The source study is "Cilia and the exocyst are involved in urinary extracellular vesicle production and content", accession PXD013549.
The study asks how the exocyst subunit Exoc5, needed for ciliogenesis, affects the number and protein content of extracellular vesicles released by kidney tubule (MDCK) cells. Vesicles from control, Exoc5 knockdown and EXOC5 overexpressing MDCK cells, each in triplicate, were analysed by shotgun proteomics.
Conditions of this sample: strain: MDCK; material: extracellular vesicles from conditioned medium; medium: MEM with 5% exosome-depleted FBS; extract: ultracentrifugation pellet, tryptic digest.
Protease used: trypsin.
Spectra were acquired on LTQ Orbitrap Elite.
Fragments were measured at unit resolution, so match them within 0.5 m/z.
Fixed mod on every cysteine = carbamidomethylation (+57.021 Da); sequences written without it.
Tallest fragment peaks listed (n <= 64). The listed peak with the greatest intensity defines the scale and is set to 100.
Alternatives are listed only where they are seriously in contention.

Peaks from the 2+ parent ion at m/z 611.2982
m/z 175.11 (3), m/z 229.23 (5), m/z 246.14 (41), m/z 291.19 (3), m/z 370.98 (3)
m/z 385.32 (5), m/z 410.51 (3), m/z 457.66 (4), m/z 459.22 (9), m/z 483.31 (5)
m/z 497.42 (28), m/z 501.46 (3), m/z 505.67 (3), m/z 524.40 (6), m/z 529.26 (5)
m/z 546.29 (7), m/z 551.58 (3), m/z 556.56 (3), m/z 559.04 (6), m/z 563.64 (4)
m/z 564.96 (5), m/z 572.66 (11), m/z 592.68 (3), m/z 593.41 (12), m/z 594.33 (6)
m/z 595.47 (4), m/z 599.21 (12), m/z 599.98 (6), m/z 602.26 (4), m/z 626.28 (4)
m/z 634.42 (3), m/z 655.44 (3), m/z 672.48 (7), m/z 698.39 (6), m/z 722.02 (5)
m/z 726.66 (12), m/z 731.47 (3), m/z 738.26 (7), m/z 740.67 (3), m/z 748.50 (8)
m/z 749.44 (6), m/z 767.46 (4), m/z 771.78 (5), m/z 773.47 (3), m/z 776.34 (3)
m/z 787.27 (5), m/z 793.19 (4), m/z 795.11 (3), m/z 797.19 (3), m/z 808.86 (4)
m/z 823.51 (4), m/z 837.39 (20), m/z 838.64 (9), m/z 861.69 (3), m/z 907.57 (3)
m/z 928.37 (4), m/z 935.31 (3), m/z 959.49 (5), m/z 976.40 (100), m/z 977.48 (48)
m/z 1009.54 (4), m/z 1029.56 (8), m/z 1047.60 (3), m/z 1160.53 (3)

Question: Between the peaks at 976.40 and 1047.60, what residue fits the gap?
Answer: A difference of 71.20 is observed; it matches alanine (A), residue mass 71.04.

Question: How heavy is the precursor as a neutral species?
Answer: The calculation (m/z − 1.00728) × 2 returns 1220.582 Da.

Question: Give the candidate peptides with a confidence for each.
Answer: LDRPSEYDAR
Confidence in the match: almost certain

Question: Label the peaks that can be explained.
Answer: 175.11 is y1 | 246.14 is y2 | 837.39 is y7 | 497.42 is y8++ | 385.32 is b3 | 698.39 is b6 | 976.40 is b8 | 1047.60 is b9 | 959.49 is b8-NH3 | 1029.56 is b9-H2O | 977.48 is b8 isotope

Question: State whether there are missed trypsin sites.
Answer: Count: 0.

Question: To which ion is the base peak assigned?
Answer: m/z 976.40, ion b8, the first 8 residues (LDRPSEYD), charge 1+.

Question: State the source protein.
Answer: Annexin A13 (ANXA13, Q29471), residues 84 to 93; number of other genes with the same peptide: 4.